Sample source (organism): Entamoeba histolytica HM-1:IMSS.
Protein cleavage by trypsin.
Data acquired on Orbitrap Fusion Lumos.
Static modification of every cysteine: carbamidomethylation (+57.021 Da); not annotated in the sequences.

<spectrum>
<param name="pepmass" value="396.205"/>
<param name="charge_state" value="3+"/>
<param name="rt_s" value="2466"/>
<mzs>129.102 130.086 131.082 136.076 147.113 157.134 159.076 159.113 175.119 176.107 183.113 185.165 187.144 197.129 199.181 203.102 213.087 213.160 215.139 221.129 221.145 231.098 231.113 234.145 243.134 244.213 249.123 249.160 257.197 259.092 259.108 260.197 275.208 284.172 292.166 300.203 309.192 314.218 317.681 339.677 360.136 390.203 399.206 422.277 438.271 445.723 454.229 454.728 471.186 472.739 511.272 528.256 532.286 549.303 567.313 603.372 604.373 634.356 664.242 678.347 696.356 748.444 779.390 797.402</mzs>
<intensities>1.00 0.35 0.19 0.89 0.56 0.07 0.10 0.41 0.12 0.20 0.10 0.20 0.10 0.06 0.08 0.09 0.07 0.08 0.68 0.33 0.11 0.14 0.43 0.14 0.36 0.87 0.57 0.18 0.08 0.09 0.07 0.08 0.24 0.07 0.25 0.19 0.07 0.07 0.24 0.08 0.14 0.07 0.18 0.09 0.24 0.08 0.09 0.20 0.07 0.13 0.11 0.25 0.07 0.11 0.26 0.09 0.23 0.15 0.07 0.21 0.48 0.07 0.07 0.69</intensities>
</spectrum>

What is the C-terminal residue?
K (lysine).

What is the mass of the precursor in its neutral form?
Evaluating 3 × (m/z − 1.00728) gives 1185.593 Da.

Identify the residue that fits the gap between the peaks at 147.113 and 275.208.
Gap of 128.095 observed, consistent with residue mass 128.095 for lysine (K).

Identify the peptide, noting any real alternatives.
- LEFTEEYKK, 0.99

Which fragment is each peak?
y1-H2O = 129.102 | y1-NH3 = 130.086 | imm Y = 136.076 | y1 = 147.113 | int. TE-CO = 203.102 | int. TE-H2O = 213.087 | a2 = 215.139 | int. FT-CO = 221.129 | int. TE = 231.098 | int. FT-H2O = 231.113 | b2 = 243.134 | int. FT = 249.123 | y2-H2O = 257.197 | int. EE = 259.092 | y2 = 275.208 | int. YK = 292.166 | y5-H2O++ = 339.677 | b3 = 390.203 | y6++ = 399.206 | y3 = 438.271 | y7++ = 472.739 | y8-H2O++ = 528.256 | y4-H2O = 549.303 | y4 = 567.313 | y5-H2O = 678.347 | y5 = 696.356 | y6-H2O = 779.390 | y6 = 797.402

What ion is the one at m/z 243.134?
m/z 243.134 is labelled b2, which refers to the first 2 residues (LE), charge 1+.

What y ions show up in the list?
y1, y2, y3, y4, y5, y6 and y7.

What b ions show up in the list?
b2 and b3.

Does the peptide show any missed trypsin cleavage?
The chain stayed uncut after K8, which makes 1.